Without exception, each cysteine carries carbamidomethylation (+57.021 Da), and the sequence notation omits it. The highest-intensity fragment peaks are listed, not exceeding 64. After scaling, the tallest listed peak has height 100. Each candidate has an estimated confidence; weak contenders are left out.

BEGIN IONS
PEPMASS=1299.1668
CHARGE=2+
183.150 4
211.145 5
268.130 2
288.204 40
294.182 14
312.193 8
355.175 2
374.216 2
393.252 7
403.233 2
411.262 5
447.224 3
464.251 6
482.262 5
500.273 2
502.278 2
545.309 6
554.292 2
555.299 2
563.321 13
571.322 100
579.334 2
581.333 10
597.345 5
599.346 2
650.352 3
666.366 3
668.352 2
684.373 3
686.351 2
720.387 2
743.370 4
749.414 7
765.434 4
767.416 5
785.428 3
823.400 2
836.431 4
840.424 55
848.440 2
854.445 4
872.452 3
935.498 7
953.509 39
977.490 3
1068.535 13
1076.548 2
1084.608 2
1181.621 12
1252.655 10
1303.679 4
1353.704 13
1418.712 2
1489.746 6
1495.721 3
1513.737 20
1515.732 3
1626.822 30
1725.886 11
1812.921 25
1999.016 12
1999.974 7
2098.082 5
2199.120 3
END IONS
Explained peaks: [(288.204, "y2"), (403.233, "y3"), (571.322, "y5"), (686.351, "y6"), (743.370, "y7"), (840.424, "y8"), (953.509, "y9"), (1068.535, "y10"), (1181.621, "y11"), (1252.655, "y12"), (1353.704, "y13"), (1513.737, "y14"), (1626.822, "y15"), (1725.886, "y16"), (1812.921, "y17"), (1999.016, "y18"), (2098.082, "y19"), (2199.120, "y20"), (500.273, "b5"), (599.346, "b6"), (785.428, "b7"), (872.452, "b8"), (1084.608, "b10"), (554.292, "y5-17"), (823.400, "y8-17"), (935.498, "y9-18"), (668.352, "y13-18^2"), (1495.721, "y14-18"), (268.130, "b3-18"), (482.262, "b5-18"), (581.333, "b6-18"), (767.416, "b7-18"), (854.445, "b8-18"), (183.150, "int(PL-28)"), (211.145, "int(PL)"), (294.182, "int(TPL-18)"), (312.193, "int(TPL)"), (411.262, "int(PLTV)"), (597.345, "int(PLTVW)"), (684.373, "int(PLTVWS)")]
First choice: STPLTVWSVLCTALDLPGDPADLR, secure, 99%
Mass error: -0.6 ppm
Explained intensity: 84%
Neutral mass: 2596.319 Da
Residues the ladder does not order: S1-L4, P20-A21, L23-R24

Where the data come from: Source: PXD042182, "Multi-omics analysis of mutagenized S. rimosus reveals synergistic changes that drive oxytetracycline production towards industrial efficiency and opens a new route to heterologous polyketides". Species of origin: Streptomyces rimosus subsp. rimosus. Recorded for this sample: material: cells. Proteins were digested with trypsin. MS instrument: Q Exactive HF. Fragment peaks have been charge-reduced to 1+ wherever their charge could be determined.